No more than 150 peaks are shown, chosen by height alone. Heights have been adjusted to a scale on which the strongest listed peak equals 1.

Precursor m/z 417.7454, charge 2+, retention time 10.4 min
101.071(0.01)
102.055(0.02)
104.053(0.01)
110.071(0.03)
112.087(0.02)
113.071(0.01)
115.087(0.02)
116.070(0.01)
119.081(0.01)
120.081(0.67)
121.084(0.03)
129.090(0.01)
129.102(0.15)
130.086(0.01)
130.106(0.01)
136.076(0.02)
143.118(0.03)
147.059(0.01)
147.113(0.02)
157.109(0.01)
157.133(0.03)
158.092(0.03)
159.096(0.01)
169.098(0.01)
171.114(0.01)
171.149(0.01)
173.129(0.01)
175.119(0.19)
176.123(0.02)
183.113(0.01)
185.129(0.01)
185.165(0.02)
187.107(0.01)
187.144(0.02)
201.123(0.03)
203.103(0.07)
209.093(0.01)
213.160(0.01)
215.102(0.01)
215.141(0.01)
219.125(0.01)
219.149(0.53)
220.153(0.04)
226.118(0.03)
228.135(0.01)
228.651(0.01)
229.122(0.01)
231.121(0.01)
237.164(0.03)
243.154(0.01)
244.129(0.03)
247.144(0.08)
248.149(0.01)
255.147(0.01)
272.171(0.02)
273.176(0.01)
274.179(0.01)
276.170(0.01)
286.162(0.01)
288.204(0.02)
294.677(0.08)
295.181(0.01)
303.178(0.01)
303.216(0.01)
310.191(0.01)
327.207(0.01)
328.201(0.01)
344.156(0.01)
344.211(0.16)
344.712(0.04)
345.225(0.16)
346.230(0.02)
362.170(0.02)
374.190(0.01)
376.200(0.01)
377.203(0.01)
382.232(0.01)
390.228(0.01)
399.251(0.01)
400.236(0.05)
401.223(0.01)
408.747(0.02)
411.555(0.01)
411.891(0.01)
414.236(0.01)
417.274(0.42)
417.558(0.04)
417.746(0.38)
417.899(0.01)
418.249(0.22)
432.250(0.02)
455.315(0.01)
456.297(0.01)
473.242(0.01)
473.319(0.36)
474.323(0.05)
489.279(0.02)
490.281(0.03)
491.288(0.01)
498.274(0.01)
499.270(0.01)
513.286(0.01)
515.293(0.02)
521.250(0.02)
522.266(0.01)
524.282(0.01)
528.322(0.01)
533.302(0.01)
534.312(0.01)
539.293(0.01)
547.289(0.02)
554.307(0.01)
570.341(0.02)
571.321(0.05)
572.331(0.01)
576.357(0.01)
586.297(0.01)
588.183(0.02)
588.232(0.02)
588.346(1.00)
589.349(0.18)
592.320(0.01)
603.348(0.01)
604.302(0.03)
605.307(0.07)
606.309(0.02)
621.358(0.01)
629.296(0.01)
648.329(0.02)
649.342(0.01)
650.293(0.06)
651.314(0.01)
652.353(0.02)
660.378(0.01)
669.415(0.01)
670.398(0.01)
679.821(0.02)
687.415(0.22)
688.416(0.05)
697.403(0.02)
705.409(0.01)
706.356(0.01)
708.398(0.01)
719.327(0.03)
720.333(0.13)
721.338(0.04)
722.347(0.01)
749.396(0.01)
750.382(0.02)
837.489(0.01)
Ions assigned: y1 at 175.119; y2 at 288.204; y3 at 345.225; y4 at 473.319; y4++ at 237.164; y5 at 588.346; y5++ at 294.677; y6 at 687.415; y6++ at 344.211; b2 at 247.144; b3 at 362.170; b5 at 547.289; b6 at 660.378; y1-H2O at 157.109; y1-NH3 at 158.092; y3-NH3 at 328.201; y4-NH3 at 456.297; y4-NH3++ at 228.651; y5-H2O at 570.341; y5-NH3 at 571.321; y5-NH3++ at 286.162; b4-NH3 at 473.242; a2 at 219.149; p++ at 417.746; int(GL-CO) at 143.118; int(GL) at 171.114; int(VD-CO) at 187.107; int(VD) at 215.102; int(DK) at 244.129; int(DKGL) at 414.236; imm R-NH3 at 112.087; imm F at 120.081; imm F M+1 at 121.084; y1-NH3 M+1 at 159.096; y1 M+1 at 176.123; a2 M+1 at 220.153; b2 M+1 at 248.149; y5++ M+1 at 295.181; y6++ M+1 at 344.712; y3 M+1 at 346.230; p++ M+1 at 418.249; y4 M+1 at 474.323; y5 M+1 at 589.349; y6 M+1 at 688.416
Candidate: FVDKGLR (0.99)
Modifications: none; Elemental formula: C38H63N11O10; Theoretical neutral mass: 833.4759 Da; Explained intensity: 68%; Backbone bonds with an ion: 6 of 6; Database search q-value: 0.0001; From protein: Asparagine--tRNA ligase (asnS, B2UPZ1); Protein positions: 281-287; Species: Akkermansia muciniphila

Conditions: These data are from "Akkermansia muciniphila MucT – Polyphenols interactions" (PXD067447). In terms of species, the sample is from Akkermansia muciniphila ATCC BAA-835. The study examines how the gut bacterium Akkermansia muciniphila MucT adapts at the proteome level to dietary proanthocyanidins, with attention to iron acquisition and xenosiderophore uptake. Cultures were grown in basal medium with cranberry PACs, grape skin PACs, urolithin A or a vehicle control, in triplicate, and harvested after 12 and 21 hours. The sample: strain: MucT (ATCC BAA-835); material: cells; medium: basal medium; treatment: vehicle control; time: 12 h. Digested with trypsin. Instrument: Orbitrap Exploris 480; fragmentation: HCD.